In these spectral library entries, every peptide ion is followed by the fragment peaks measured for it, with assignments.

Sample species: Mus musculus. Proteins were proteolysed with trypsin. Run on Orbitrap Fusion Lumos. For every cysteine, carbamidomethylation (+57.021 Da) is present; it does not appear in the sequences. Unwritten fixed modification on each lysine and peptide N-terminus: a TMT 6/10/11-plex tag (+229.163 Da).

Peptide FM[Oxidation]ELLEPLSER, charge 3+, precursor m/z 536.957
120.081, 32% Imm-F
136.076, 4%
145.098, 6%
155.082, 6%
158.093, 8% y(1)-NH3
162.092, 4%
175.119, 38% y(1)
181.098, 5%
183.150, 22% int. PL-CO
189.087, 5% int. SE-CO
209.093, 5%
211.145, 10% int. PL
216.645, 8%
217.082, 9% int. SE
230.171, 26% cleaved tag
243.135, 5% int. EL
248.181, 16%
256.130, 10%
262.641, 9%
275.176, 6%
287.136, 4% y(2)-NH3
295.164, 22%
298.177, 5% int. PLS
299.062, 6%
301.170, 11% y(5)++
304.162, 5% y(2)
317.203, 7%
327.163, 8%
349.245, 12% a(1)
360.245, 4%
374.168, 9% y(3)-NH3
376.277, 6%
377.240, 32% b(1)
383.216, 4%
388.240, 23%
391.195, 31% y(3)
393.250, 4%
424.722, 4%
432.282, 4%
460.277, 11% b(2)-CH4SO
487.252, 4% y(4)-NH3
504.279, 25% y(4)
516.319, 21%
524.275, 28% b(2)
561.325, 21%
583.321, 5% y(5)-H2O
584.305, 8% y(5)-NH3
589.320, 45% b(3)-CH4SO
600.320, 88%
601.331, 100% y(5)
625.323, 23% a(3)
653.318, 98% b(3)
674.409, 9%
695.412, 5%
702.404, 23% b(4)-CH4SO
712.364, 11% y(6)-H2O
719.394, 8%
730.374, 19% y(6)
738.407, 12% a(4)
747.389, 28%
766.402, 36% b(4)
815.488, 7% b(5)-CH4SO
843.458, 15% y(7)
879.486, 8% b(5)
Estimated probability: 0.99

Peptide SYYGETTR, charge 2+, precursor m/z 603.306
136.076, 33% Imm-Y
150.346, 7%
156.077, 8%
158.093, 33% y(1)-NH3
159.092, 55%
166.061, 17%
173.150, 9%
175.119, 99% y(1)
176.160, 11%
182.676, 6%
187.071, 8%
188.160, 10%
197.465, 7%
203.103, 6%
206.592, 6%
215.115, 8%
230.171, 100% cleaved tag
248.181, 11%
258.157, 8% y(2)-H2O
259.141, 11% y(2)-NH3
272.172, 7%
289.208, 7% a(1)
301.131, 7%
303.580, 6%
313.401, 8%
317.203, 21% b(1)
322.189, 7%
333.898, 6%
343.179, 9%
350.136, 8% int. YGE
359.214, 7%
369.783, 7%
376.277, 34%
377.215, 16% y(3)
380.295, 7%
385.170, 6%
401.194, 9%
402.197, 10%
427.179, 6%
446.246, 13%
447.313, 16%
452.272, 13% a(2)
480.266, 14% b(2)
489.360, 9%
544.330, 8%
571.804, 16%
581.292, 9%
643.329, 17% b(3)
643.364, 7%
661.919, 7%
700.352, 23% b(4)
726.344, 7% y(6)
756.410, 8%
760.440, 8%
801.398, 12% a(5)
829.396, 29% b(5)
889.410, 14% y(7)
890.855, 6%
976.434, 7%
1047.473, 12%
1048.474, 26%
1048.549, 8%
1051.483, 27%
1051.559, 7%
Estimated probability: 0.99

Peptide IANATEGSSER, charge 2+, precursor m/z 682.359
121.326, 4%
134.766, 6%
136.076, 7%
158.093, 9% y(1)-NH3
163.076, 4%
175.119, 51% y(1)
208.244, 5%
211.054, 6%
213.087, 4%
221.085, 7%
225.043, 14%
226.043, 5%
230.171, 100% cleaved tag
239.095, 7%
248.181, 11%
261.886, 4%
276.750, 5%
279.134, 7%
315.260, 18% a(1)
317.203, 10%
341.708, 9%
343.255, 15% b(1)
376.240, 10%
376.276, 19%
397.977, 5%
403.215, 5%
404.234, 16%
424.659, 6%
491.660, 6%
519.299, 9%
528.335, 19% b(3)
535.247, 24% y(5)
539.339, 32%
571.377, 6% a(4)
599.370, 7% b(4)
650.348, 11%
672.380, 22%
672.419, 6%
673.798, 6%
673.842, 8% p-NH3++
695.360, 5%
700.419, 10% b(5)
829.465, 7% b(6)
836.375, 10% y(8)
928.492, 6%
943.414, 6%
950.418, 9% y(9)
1021.456, 18% y(10)
1124.954, 5%
1142.556, 7%
1184.867, 6%
1205.576, 13%
1206.576, 24%
Estimated probability: 0.99

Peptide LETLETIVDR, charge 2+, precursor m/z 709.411
120.081, 3%
136.076, 3%
157.109, 3% y(1)-H2O
158.056, 3%
158.093, 11% y(1)-NH3
173.150, 4%
175.119, 100% y(1)
176.160, 3%
186.153, 3%
187.145, 5% int. TL-CO
188.160, 5%
213.087, 7% int. ET-H2O
215.140, 7% int. TL
230.171, 66% cleaved tag
231.098, 4% int. ET
243.135, 4% int. LE
273.120, 15% y(2)-NH3
290.147, 7% y(2)
315.260, 19% a(1)
326.172, 8% int. ETL-H2O
343.255, 20% b(1)
344.183, 8% int. ETL
372.189, 7% y(3)-NH3
376.277, 9%
389.215, 5% y(3)
427.219, 3%
444.303, 7% a(2)
445.230, 3% int. TLET
472.298, 22% b(2)
502.300, 5% y(4)
529.319, 3%
545.351, 4% a(3)
555.335, 3% b(3)-H2O
556.263, 3%
559.323, 3%
573.346, 24% b(3)
603.347, 18% y(5)
658.435, 4% a(4)
669.346, 3%
686.430, 24% b(4)
687.396, 4%
700.405, 5% p-H2O++
732.390, 6% y(6)
787.478, 5% a(5)
801.457, 3%
815.473, 37% b(5)
845.475, 6% y(7)
872.494, 7%
888.525, 4% a(6)
898.510, 18% b(6)-H2O
916.520, 34% b(6)
946.522, 15% y(8)
1011.594, 6% b(7)-H2O
1029.605, 5% b(7)
1057.555, 3% y(9)-H2O
1075.564, 14% y(9)
1188.649, 9%
1216.660, 3%
1242.664, 5%
1243.683, 7%
1245.675, 5%
1259.686, 14%
1260.686, 30%
1263.695, 23%
Estimated probability: 0.99

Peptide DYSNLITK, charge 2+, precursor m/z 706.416
120.081, 5%
136.076, 10% Imm-Y
173.150, 6%
175.119, 15%
175.157, 4%
176.160, 6%
186.153, 5%
188.160, 9%
229.167, 3%
230.171, 100% cleaved tag
248.181, 34%
255.146, 3%
272.172, 23%
273.213, 7%
315.260, 4%
331.219, 8%
343.255, 6%
345.198, 19% b(1)
359.214, 8%
365.239, 10%
370.730, 3%
376.276, 41% y(1)
393.234, 6%
416.235, 9%
463.309, 7%
477.324, 18% y(2)
480.266, 7% a(2)
487.309, 9%
491.303, 5%
508.261, 6% b(2)
515.304, 14%
520.330, 8%
570.346, 9%
585.382, 6%
590.371, 3%
590.408, 9% y(3)
595.293, 6% b(3)
619.398, 5%
628.387, 9%
660.387, 6%
674.369, 6%
681.341, 4% a(4)
684.450, 5%
688.352, 5%
703.493, 3% y(4)
709.337, 23% b(4)
740.451, 13%
782.462, 4%
783.465, 5%
791.451, 4%
792.454, 7%
794.425, 8% a(5)
822.420, 18% b(5)
839.519, 3%
870.452, 3%
891.520, 3%
892.496, 4%
896.548, 4%
904.567, 4% y(6)
935.504, 8% b(6)
1067.631, 3% y(7)
1253.705, 7%
1254.705, 8%
1256.714, 6%
Estimated probability: 0.99